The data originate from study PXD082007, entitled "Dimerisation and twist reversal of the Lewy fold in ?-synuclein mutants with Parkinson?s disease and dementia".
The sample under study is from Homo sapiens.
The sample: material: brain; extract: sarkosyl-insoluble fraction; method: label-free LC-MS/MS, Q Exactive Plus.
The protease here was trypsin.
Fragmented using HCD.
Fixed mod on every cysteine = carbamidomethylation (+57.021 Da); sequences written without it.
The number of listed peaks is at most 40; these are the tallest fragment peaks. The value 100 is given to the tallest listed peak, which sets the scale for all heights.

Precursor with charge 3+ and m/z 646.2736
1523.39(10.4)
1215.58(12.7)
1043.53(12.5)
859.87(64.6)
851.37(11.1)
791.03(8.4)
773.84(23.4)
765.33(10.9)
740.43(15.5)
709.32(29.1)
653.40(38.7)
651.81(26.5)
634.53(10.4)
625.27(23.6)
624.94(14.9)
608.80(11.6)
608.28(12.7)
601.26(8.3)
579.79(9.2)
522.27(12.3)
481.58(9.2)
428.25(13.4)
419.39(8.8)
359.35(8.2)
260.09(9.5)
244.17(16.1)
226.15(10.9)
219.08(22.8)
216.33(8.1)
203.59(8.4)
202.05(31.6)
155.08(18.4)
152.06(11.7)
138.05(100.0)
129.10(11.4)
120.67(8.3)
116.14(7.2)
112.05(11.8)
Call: AM(+15.99)GDEDSGDSDTSPKPSPK, 0.99
Modified residues: oxidation on M2
Calculated mass: 1935.8004 Da
Explained intensity: 58%
Bond coverage: 11 of 18
Protein match: Disks large-associated protein 1 (DLGAP1, O14490)
Organism: Homo sapiens
Neutral mass: 1935.799 Da
Fragment ions: {"859.87": "y17++", "653.40": "y6+", "709.32": "y14++", "651.81": "y13++", "625.27": "precursor-CH4SO+++ isotope", "773.84": "y15++", "219.08": "b2+", "155.08": "b2-CH4SO+", "244.17": "y2+", "740.43": "y7+", "624.94": "precursor-CH4SO+++", "428.25": "y4+", "1215.58": "y12+", "1043.53": "y10+", "522.27": "y10++", "129.10": "y1-H2O+", "226.15": "y2-H2O+", "765.33": "y15-NH3++", "260.09": "int DSG", "579.79": "y11++"}